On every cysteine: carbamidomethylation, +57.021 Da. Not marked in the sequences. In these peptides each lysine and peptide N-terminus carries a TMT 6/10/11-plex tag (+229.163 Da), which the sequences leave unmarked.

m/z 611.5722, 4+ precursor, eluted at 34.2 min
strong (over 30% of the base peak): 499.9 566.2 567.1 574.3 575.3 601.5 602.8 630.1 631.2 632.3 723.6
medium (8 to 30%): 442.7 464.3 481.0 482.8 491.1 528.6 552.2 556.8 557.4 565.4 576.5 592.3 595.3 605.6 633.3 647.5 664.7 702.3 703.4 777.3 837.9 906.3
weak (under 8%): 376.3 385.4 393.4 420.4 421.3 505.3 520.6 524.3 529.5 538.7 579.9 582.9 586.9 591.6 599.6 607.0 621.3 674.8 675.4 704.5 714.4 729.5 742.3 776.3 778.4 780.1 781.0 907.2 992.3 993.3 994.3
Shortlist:
  EAHSDDNPSEGDGAVKK | very strong, 99%
Mods: only the fixed ones
Molecular formula: C94[13C]12H170N25[15N]3O37
Bonds covered: 5 of 16
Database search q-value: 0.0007
Protein match: Rho guanine nucleotide exchange factor 12 (Arhgef12, Q8R4H2)
Taxon: Mus musculus
Residues whose order the peaks leave open: E1-D5, P8-D12, G13-K16
Peak labels: 376.3 y1 | 442.7 b6^2+ | 481.0 y5^2+ | 482.8 y10^3+ | 499.9 b7^2+ | 567.1 y7^2+ or b3 | 647.5 b10-18^2+ | 723.6 y10^2+ | 742.3 b12^2+ | 837.9 y12^2+

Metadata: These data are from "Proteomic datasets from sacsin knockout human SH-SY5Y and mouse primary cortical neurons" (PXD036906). This sample is of Mus musculus origin. Digested with trypsin. Fragmentation: CID. Expect fragment mass errors of up to 0.5 m/z.